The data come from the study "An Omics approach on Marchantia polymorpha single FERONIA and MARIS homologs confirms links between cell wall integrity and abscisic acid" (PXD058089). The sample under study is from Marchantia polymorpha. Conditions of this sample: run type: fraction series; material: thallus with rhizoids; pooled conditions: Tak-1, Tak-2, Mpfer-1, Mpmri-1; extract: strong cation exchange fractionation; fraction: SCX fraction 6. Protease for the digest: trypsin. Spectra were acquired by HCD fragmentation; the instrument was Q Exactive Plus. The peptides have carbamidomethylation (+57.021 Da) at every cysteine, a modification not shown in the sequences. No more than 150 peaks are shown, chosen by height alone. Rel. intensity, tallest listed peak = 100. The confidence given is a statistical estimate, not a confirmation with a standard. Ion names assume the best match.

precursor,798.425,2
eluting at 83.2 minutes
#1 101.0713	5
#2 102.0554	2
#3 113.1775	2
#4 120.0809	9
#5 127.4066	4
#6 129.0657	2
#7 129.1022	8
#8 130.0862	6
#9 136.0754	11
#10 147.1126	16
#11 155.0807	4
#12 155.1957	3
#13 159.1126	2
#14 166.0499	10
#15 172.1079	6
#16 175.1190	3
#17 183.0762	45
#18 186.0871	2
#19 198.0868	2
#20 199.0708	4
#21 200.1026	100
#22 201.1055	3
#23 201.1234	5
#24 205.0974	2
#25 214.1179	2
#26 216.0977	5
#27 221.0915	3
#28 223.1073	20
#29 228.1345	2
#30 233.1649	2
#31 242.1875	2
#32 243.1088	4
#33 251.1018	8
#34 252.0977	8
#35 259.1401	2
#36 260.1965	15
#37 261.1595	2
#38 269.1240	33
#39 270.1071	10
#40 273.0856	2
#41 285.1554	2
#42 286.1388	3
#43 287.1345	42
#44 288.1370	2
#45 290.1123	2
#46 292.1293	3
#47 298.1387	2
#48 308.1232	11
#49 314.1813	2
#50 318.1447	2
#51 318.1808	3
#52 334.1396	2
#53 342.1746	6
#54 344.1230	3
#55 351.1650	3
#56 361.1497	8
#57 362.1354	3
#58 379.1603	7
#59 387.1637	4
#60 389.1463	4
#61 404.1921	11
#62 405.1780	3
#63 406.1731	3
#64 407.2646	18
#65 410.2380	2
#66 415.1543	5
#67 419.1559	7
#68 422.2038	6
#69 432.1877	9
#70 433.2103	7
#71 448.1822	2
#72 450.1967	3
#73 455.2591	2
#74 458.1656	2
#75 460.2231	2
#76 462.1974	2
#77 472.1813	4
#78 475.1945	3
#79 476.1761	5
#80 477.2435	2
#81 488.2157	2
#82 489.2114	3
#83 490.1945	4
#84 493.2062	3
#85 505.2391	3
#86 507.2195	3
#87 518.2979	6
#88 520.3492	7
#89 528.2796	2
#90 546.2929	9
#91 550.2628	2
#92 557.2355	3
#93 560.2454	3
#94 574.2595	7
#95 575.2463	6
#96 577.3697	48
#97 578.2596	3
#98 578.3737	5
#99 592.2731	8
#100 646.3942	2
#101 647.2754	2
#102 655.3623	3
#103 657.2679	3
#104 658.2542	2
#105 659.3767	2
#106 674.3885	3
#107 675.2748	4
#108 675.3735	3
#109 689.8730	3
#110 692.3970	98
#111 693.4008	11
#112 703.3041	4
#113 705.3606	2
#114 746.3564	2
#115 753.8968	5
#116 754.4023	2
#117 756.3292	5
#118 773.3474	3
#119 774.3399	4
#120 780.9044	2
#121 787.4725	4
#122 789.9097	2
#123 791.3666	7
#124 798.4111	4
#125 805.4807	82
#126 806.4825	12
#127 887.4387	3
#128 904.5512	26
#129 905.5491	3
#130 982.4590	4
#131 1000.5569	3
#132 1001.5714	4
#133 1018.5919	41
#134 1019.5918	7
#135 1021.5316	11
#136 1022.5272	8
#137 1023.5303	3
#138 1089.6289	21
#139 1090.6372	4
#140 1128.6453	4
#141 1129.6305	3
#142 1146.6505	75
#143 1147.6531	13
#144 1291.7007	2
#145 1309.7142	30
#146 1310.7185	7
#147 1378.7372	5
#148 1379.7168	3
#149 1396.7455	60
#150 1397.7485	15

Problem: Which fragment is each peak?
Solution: [(200.10, "b(2)"), (692.40, "y(6)"), (805.48, "y(7)"), (1146.65, "y(11)"), (1396.75, "y(13)"), (577.37, "y(5)"), (183.08, "b(2)-NH3"), (287.13, "b(3)"), (1018.59, "y(9)"), (269.12, "b(3)-H2O"), (1309.71, "y(12)"), (904.55, "y(8)"), (1089.63, "y(10)"), (223.11, "internal SY-CO"), (407.26, "y(3)"), (147.11, "y(1)"), (260.20, "y(2)"), (1397.75, "y(13) isotope"), (1147.65, "y(11) isotope"), (806.48, "y(7) isotope"), (308.12, "internal SYG"), (693.40, "y(6) isotope"), (136.08, "Y immonium"), (270.11, "b(3)-NH3"), (120.08, "F immonium"), (432.19, "b(4)-H2O"), (129.10, "y(1)-H2O"), (251.10, "internal SY"), (361.15, "internal QSY-H2O"), (433.21, "internal N(+0.98)GLF"), (1019.59, "y(9) isotope"), (520.35, "y(4)"), (379.16, "internal QSY"), (1310.72, "y(12) isotope"), (791.37, "b(8)"), (342.17, "internal GANV"), (130.09, "y(1)-NH3"), (172.11, "a(2)"), (422.20, "a(4)"), (1378.74, "y(13)-H2O"), (753.90, "y(14)-H2O^2"), (101.07, "Q immonium"), (216.10, "internal QS"), (578.37, "y(5) isotope"), (243.11, "internal GAN"), (675.27, "b(7)-NH3"), (490.19, "b(5)-NH3"), (1090.64, "y(10) isotope"), (774.34, "b(8)-NH3"), (1001.57, "y(9)-NH3"), (286.14, "internal IN(+0.98)G"), (489.21, "b(5)-H2O"), (905.55, "y(8) isotope"), (318.18, "internal GLF"), (560.25, "b(6)-H2O"), (507.22, "b(5)"), (450.20, "b(4)"), (1129.63, "y(11)-NH3"), (1379.72, "y(13)-NH3"), (655.36, "y(12)^2"), (689.87, "y(13)-H2O^2"), (578.26, "b(6)"), (292.13, "internal YGA"), (201.11, "b(2) isotope"), (221.09, "internal YG"), (406.17, "internal YGAN"), (675.37, "y(6)-NH3"), (285.16, "internal ANV"), (129.07, "internal GA"), (198.09, "internal QS-H2O"), (754.40, "y(14)-H2O^2 isotope"), (261.16, "internal LF"), (290.11, "internal SYG-H2O"), (233.16, "internal LF-CO"), (550.26, "a(6)"), (214.12, "internal NV"), (186.09, "internal AN"), (288.14, "b(3) isotope"), (259.14, "a(3)"), (242.19, "y(2)-H2O"), (789.91, "p-NH3^2")]

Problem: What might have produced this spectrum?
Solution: AQSYGANVIN(+0.98)GLFLK (99%)